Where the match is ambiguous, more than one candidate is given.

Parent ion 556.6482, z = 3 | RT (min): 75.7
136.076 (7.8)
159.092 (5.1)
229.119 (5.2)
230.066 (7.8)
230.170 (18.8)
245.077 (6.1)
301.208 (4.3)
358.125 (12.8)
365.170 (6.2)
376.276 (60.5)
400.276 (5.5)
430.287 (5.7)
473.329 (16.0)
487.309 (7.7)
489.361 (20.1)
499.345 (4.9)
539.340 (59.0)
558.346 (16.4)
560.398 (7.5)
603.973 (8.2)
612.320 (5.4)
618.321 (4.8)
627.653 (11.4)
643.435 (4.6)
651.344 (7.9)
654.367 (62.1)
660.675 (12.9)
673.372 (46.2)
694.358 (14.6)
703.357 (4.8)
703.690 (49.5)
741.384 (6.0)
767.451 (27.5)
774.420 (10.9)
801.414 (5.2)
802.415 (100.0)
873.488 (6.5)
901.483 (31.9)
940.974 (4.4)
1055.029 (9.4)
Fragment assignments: 802.415 [b6], 654.367 [y3], 376.276 [y1], 539.340 [y2], 673.372 [b5], 901.483 [b7], 767.451 [y4], 230.170 [intact tag], 558.346 [b4], 774.420 [a6], 136.076 [imm(Y)], 487.309 [b3], 873.488 [a7], 245.077 [int. DE], 430.287 [b2], 229.119 [int. EV]
Candidate: [TMT6plex]-SLGADEVLDYK[TMT6plex] [0.99]
Modified residues: a TMT 6/10/11-plex tag on the N-terminus and a TMT 6/10/11-plex tag on K11
Error: +2.6 ppm
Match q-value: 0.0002
Precursor neutral mass: 1666.923 Da
Order not fixed by the main ion series: S1-L2

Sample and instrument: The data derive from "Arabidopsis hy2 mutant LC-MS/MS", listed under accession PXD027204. The biological source of the sample is Arabidopsis thaliana. Experimental condition: strain: Col-4; material: seedlings; genotype: wild type; medium: half-strength Murashige and Skoog, 1% sucrose, agar; fraction: 5. Proteolytic enzyme: trypsin. Instrument: Orbitrap Fusion Lumos, HCD.